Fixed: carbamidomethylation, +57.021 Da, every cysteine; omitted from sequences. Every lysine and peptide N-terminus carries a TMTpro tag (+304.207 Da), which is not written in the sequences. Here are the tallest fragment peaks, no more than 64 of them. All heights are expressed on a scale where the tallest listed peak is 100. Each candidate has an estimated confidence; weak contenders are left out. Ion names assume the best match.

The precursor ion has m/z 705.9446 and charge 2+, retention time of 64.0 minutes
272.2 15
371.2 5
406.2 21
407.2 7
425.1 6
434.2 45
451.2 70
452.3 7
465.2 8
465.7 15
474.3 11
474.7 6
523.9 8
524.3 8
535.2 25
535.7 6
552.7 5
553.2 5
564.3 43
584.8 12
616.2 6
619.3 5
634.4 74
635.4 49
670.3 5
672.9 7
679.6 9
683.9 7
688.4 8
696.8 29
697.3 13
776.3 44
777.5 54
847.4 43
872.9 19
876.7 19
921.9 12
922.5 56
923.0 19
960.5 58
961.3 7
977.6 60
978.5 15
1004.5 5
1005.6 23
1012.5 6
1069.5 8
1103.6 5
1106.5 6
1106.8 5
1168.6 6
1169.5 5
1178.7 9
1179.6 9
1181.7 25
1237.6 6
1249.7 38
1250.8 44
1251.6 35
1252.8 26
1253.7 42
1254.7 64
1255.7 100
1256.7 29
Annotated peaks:
- 451.2: y1+ +K
- 564.3: y2+ +L
- 635.4: y3+ +A
- 777.5: y5+ +AA
- 876.7: y6+ +V
- 977.6: y7+ +T
- 434.2: b1+ +E
- 535.2: b2+ +T
- 634.4: b3+ +V
- 776.3: b5+ +AA
- 847.4: b6+ +A
- 960.5: b7+ +L
- 616.2: b3-H2O+
- 406.2: a1+
- 696.8: p-H2O++
- 452.3: y1+ isotope
- 961.3: b7+ isotope
- 978.5: y7+ isotope
Candidate: ETVAAALK (99%)
Mods: only the fixed ones
Calculated mass: 1409.8739 Da
Share of listed intensity explained: 46%
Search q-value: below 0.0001
Protein's organism: Streptomyces formicae
Residues whose order the peaks leave open: none

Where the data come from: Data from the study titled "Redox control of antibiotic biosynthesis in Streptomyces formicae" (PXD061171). Source species: Streptomyces formicae. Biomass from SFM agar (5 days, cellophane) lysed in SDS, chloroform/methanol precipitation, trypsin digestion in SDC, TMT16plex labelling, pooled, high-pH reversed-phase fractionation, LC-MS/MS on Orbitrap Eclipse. The sample: material: whole-cell biomass; medium: SFM agar; time: 5 days growth. Proteins were digested with trypsin. Which instrument and fragmentation? Orbitrap Eclipse and CID. MS2 resolution: low (0.5 m/z tolerance).